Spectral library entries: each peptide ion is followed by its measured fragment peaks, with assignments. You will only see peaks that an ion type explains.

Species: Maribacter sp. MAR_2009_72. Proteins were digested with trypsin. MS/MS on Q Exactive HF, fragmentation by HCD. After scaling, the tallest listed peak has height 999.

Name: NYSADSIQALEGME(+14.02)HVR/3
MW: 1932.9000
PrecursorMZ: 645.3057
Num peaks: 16
136.076 999 imm(Y)
173.128 124 int(SI-CO)
175.119 264 y1
201.124 119 int(SI)
250.119 814 a2
261.087 132 b2-NH3
278.114 247 b2
411.245 124 y3
554.306 139 y4
742.366 521 y6
871.408 537 y7
966.479 148 y8-H2O
984.491 415 y8
1055.529 532 y9
1166.558 119 y10-NH3
1183.590 348 y10
Assignment confidence: 90%